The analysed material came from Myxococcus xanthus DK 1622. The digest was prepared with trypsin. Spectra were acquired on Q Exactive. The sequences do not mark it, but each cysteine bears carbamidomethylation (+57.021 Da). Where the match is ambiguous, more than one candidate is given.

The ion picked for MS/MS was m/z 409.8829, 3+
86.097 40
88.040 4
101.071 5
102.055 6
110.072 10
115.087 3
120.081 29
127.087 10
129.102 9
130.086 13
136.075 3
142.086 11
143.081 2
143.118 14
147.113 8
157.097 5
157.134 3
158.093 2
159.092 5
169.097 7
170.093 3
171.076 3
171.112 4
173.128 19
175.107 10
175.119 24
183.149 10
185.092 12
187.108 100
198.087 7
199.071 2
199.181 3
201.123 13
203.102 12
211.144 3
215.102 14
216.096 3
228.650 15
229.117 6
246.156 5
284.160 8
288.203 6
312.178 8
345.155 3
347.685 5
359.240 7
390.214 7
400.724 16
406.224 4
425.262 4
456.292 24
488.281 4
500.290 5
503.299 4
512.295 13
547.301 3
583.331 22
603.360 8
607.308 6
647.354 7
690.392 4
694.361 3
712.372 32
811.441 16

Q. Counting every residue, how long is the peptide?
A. Residues: 11.

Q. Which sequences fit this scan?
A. DVTTVEASLHR [99%]

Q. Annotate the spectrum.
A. {"86.10": "immonium L/I", "88.04": "a1", "102.06": "immonium E", "110.07": "immonium H", "158.09": "y1-NH3", "173.13": "internal VT-CO", "175.11": "internal TT-CO", "175.12": "y1", "185.09": "internal TT-H2O", "187.11": "a2", "201.12": "internal VT", "203.10": "internal TT", "215.10": "b2", "229.12": "internal VE", "312.18": "y2", "347.69": "y6-H2O^2", "406.22": "y7^2", "425.26": "y3", "512.30": "y4", "583.33": "y5", "694.36": "y6-H2O", "712.37": "y6", "811.44": "y7"}

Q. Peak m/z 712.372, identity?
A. The signal at m/z 712.372 is annotated y6: the last 6 residues (EASLHR), charge 1+.